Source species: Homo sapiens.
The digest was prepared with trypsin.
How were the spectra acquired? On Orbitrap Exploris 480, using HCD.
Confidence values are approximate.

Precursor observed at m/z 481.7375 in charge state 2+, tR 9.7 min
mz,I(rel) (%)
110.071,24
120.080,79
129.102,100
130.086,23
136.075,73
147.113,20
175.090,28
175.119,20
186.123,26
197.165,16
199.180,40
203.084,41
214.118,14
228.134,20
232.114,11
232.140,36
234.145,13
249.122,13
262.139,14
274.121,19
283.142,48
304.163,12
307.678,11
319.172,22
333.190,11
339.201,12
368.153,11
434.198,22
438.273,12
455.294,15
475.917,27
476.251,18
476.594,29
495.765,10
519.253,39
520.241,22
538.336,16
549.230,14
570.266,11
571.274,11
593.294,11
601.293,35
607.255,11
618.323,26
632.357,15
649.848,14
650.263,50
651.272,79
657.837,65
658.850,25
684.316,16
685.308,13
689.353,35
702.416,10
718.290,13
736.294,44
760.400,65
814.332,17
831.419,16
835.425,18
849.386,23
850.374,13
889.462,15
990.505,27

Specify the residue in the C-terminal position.
Arginine [R].

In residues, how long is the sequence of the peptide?
10 residues long.

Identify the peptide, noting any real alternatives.
MAAAVADGTR (near certain, 99%)

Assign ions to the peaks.
175.119,y1 +R
333.190,y3 +GT
519.253,y5 +AD
618.323,y6 +V
689.353,y7 +A
760.400,y8 +A
831.419,y9 +A
203.084,b2 +MA
274.121,b3 +A
601.293,y6-NH3
175.090,a2
214.118,AAA internal

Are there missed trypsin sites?
Count: 0.